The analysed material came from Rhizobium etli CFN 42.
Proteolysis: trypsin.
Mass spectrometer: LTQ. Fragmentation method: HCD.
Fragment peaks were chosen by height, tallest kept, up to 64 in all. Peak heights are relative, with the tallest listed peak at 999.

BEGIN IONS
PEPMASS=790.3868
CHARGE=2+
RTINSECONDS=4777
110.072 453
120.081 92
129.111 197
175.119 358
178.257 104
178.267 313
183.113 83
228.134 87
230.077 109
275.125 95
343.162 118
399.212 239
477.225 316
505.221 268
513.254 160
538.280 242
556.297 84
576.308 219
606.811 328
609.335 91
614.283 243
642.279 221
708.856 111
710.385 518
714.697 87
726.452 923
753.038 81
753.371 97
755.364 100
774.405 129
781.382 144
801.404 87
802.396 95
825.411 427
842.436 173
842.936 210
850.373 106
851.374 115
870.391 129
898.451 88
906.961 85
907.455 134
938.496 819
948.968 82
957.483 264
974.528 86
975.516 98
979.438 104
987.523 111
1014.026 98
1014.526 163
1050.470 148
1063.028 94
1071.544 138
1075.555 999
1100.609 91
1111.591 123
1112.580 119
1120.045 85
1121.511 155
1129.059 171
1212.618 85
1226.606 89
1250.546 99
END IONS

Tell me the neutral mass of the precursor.
In daltons, 1578.759, from (m/z − 1.00728) × 2.

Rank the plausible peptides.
{"YGFHHLDTGLTYR": 0.99}

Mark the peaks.
- H immonium, 110.072
- F immonium, 120.081
- y1, 175.119
- int(HH), 275.125
- a4, 477.225
- b4, 505.221
- y9++, 538.280
- y10++, 606.811
- y5, 609.335
- a5, 614.283
- b5, 642.279
- y12++, 708.856
- y6, 710.385
- b6, 755.364
- precursor-H2O++, 781.382
- y7, 825.411
- b7, 870.391
- y8, 938.496
- y9, 1075.555
- y10, 1212.618

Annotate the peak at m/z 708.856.
Assignment for m/z 708.856: y12++, i.e. the last 12 residues (GFHHLDTGLTYR), charge 2+.

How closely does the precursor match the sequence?
Calculated m/z 790.3862 implies an error of +0.7 ppm.